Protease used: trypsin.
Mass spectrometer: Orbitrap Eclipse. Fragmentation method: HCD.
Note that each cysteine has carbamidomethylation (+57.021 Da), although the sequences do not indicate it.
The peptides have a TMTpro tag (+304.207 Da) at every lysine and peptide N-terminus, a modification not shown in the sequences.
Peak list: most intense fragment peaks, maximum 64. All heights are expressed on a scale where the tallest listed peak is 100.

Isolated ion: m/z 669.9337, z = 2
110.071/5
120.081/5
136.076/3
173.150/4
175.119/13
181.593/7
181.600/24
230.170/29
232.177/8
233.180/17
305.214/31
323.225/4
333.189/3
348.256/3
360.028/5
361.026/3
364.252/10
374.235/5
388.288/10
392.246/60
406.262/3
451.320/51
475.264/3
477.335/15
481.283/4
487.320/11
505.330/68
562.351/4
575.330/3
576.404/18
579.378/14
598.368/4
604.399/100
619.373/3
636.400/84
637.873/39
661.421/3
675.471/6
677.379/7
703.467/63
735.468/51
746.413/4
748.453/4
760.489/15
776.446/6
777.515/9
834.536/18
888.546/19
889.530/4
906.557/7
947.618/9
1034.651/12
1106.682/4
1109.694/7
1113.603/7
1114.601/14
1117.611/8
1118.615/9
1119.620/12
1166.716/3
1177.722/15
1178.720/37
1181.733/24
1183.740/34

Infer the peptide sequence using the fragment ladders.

The precursor appears at m/z 669.9337 with charge 2+; its neutral mass is 1337.853 Da.

y ladder (C-terminus first), start = water + proton (19.018):
y1 451.320: +432.302 = K(+304.21)
y2 579.378: +128.058 = Q
y3 636.400: +57.022 = G
y4 735.468: +99.068 = V
y5 834.536: +99.068 = V
y6 947.618: +113.082 = L/I
What is left from the last y ion to MH+: 391.24 = S with the terminal +304.21

Take a proton (1.007) as the start and read the b series from the N-terminus:
b1 392.246: +391.239 = S with the terminal +304.21
b2 505.330: +113.084 = L/I
b3 604.399: +99.069 = V
b4 703.467: +99.068 = V
b5 760.489: +57.022 = G
b6 888.546: +128.057 = Q
Remaining mass between the last b ion and MH+ - H2O: 432.30 = K(+304.21)

Matched peptide: SLVVGQK. Calculated mass: 1337.853 Da. The steps do not tell L from I, so the letters chosen there are not shown by the ladders.

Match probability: 99%
Ions assigned:
intact tag: 305.214
a1: 364.252
b1: 392.246
y1: 451.320
a2: 477.335
b2-H2O: 487.320
b2: 505.330
y2-NH3: 562.351
a3: 576.404
y2: 579.378
b3: 604.399
y3-NH3: 619.373
y3: 636.400
precursor-NH3++: 661.421
a4: 675.471
b4: 703.467
y4: 735.468
b5: 760.489
y5: 834.536
b6: 888.546
y6: 947.618